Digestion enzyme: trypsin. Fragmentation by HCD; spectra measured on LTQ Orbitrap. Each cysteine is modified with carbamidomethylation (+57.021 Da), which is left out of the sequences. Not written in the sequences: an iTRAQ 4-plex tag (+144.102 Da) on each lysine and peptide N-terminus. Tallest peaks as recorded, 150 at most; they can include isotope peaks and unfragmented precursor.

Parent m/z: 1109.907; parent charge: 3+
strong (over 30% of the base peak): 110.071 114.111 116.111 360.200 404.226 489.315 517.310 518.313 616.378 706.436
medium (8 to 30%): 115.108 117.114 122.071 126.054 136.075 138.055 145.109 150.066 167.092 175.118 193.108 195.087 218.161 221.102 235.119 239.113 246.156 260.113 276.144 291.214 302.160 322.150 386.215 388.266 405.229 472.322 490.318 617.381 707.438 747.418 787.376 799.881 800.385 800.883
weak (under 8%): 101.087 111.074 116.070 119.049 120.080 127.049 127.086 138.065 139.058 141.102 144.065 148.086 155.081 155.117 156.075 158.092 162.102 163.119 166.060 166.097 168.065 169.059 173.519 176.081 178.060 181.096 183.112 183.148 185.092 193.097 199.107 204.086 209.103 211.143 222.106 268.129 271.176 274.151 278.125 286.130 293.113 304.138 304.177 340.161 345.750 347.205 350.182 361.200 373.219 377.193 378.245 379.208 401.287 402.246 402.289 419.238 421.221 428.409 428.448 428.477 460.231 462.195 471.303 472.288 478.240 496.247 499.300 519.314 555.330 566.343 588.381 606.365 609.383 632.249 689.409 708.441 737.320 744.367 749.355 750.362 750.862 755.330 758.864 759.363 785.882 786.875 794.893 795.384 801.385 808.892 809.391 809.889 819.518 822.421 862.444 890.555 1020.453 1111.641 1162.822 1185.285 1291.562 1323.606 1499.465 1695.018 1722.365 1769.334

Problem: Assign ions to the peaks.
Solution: 175.118 is y1, 401.287 is y3, 472.322 is y4, 609.383 is y5, 706.436 is y6, 819.518 is y7, 890.555 is y8, 246.156 is b1, 347.205 is b2, 404.226 is b3, 517.310 is b4, 616.378 is b5, 747.418 is b6, 862.444 is b7, 808.892 is b15^2, 158.092 is y1-NH3, 271.176 is y2-NH3, 689.409 is y6-NH3, 386.215 is b3-H2O, 499.300 is b4-H2O, 749.355 is b14-H2O^2, 799.881 is b15-H2O^2, 218.161 is a1, 489.315 is a4, 588.381 is a5, 183.148 is int. PI-CO, 209.103 is int. HA, 211.143 is int. PI, 221.102 is int. TH-H2O, 235.119 is int. PH, 239.113 is int. TH, 293.113 is int. YE, 322.150 is int. THT-H2O, 340.161 is int. THT, 419.238 is int. ALPH, 110.071 is H immonium, 136.075 is Y immonium, 145.109 is cleaved tag, 114.111 is reporter, 115.108 is reporter, 116.111 is reporter, 117.114 is reporter, 111.074 is H immonium M+1, 222.106 is int. TH-H2O M+1, 405.229 is b3 M+1, 490.318 is a4 M+1, 518.313 is b4 M+1, 519.314 is b4 M+2, 617.381 is b5 M+1, 707.438 is y6 M+1, 708.441 is y6 M+2, 800.385 is b15-H2O^2 M+1, 800.883 is b15-H2O^2 M+2, 801.385 is b15-H2O^2 M+3, 809.391 is b15^2 M+1, 809.889 is b15^2 M+2

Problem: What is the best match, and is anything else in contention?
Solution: TTGIVMDSGDGVTHTVPIYEGYALPHAILR (confident)

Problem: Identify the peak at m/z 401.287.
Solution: You are looking at y3 at m/z 401.287, which corresponds to the last 3 residues (ILR), charge 1+.